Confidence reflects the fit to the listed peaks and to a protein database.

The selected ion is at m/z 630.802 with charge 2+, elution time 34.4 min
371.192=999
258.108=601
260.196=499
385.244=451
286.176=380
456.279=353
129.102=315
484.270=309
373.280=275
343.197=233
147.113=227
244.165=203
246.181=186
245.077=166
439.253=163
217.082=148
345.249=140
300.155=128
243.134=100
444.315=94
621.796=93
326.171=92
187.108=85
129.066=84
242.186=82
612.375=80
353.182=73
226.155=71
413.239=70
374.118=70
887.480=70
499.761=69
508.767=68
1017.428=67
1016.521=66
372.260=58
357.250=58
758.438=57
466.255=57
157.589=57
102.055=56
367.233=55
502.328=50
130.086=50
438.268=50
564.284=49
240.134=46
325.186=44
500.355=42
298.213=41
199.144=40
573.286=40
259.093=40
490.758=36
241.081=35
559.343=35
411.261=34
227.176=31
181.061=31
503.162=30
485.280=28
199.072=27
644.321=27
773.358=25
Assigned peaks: 147.113 = y1, 244.165 = y2, 372.260 = y3, 500.355 = y4, 758.438 = y6, 887.480 = y7, 1016.521 = y8, 508.767 = y8++, 573.286 = y9++, 245.077 = b2, 374.118 = b3, 503.162 = b4, 1017.428 = b8, 129.102 = y1-H2O, 130.086 = y1-NH3, 226.155 = y2-H2O, 612.375 = y5-NH3, 499.761 = y8-H2O++, 564.284 = y9-H2O++, 217.082 = a2, 621.796 = p-H2O++, 102.055 = imm E
Sequence: DEEEEEKKPK (high)
Chemical formula: C52H85N13O23
Bonds covered: 8 of 9
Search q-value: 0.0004
Cleavage: one end was not made by the enzyme
Order taken from the database: none

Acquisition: The sample was digested using trypsin. The technique used to fragment the peptides was HCD.